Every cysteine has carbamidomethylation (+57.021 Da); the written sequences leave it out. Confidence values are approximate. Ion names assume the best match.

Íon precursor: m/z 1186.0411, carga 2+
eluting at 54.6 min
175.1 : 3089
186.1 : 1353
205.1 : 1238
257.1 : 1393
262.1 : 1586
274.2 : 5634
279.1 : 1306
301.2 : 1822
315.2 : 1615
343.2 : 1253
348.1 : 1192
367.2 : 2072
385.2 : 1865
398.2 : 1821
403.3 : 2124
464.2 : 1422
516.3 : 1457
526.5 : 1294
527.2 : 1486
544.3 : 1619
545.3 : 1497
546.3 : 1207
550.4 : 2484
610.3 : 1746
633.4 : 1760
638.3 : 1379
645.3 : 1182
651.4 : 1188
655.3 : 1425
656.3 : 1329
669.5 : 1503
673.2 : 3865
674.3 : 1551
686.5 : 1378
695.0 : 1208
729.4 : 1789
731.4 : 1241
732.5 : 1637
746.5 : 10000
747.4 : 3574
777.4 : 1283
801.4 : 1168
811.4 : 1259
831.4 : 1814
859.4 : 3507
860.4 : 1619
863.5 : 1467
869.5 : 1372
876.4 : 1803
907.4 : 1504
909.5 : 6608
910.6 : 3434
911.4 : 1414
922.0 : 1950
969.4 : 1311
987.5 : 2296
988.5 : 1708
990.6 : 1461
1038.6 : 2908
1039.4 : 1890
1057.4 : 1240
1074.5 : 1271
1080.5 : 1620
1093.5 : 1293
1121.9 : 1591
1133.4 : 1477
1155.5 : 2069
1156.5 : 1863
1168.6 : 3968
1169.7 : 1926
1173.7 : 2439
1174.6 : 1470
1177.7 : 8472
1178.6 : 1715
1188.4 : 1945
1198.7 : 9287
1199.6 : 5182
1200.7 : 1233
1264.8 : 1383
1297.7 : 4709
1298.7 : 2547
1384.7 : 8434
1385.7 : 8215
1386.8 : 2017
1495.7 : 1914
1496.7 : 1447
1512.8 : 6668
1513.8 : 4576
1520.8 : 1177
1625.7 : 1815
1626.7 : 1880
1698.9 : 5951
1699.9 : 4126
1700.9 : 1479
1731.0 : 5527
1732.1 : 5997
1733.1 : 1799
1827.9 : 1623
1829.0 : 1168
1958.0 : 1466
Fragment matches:
y1 175.1
y2 274.2
y3 403.3
y4 550.4
y6 746.5
y7 909.5
y8 1038.6
y9 1198.7
y10 1297.7
y11 1384.7
y12 1512.8
y13 1698.9
y14 1827.9
y17^2+ 1093.5
b2 186.1
b3 301.2
b5 544.3
b6 673.2
b7 859.4
b8 987.5
b9 1074.5
b10 1173.7
b13 1625.7
y12-NH3 1495.7
b4-NH3 398.2
b5-NH3 527.2
b6-H2O 655.3
b8-H2O 969.4
b9-NH3 1057.4
b10-H2O 1155.5
a5 516.3
a6 645.3
a7 831.4
b6 iso1 674.3
y6 iso1 747.4
b7 iso1 860.4
y7 iso1 910.6
b8 iso1 988.5
y8 iso1 1039.4
b10-H2O iso1 1156.5
b10 iso1 1174.6
y9 iso1 1199.6
y10 iso1 1298.7
y11 iso1 1385.7
y12-NH3 iso1 1496.7
y12 iso1 1513.8
b13 iso1 1626.7
y13 iso1 1699.9
y14 iso1 1829.0
Interpretation: KGDNEEWQSVCEYPVFEVR (prob. 99%)
Calculated monoisotopic mass: 2370.0587 Da | Precursor error: +3.8 ppm | Intensity explained: 62% | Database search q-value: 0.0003

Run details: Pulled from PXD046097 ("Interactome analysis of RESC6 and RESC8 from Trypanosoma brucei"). The sample under study is from Trypanosoma brucei. The study asks how the organizer protein RESC14 shapes protein interactions within the RNA editing substrate binding complex in Trypanosoma brucei mitochondria. RESC6 and RESC8 were TurboID-tagged in a RESC14 RNAi background, biotinylated mitochondrial proteins were pulled down with streptavidin, and the parental 29-13 cells served as the negative control. The sample: strain: procyclic form 29-13; material: mitochondrial extract; extract: streptavidin pulldown of biotinylated proteins; genotype: RESC8-TurboID, RESC14 RNAi. Protease: trypsin. Data were collected with HCD fragmentation on Orbitrap Fusion Lumos. Fragments were measured at unit resolution, so match them within 0.5 m/z.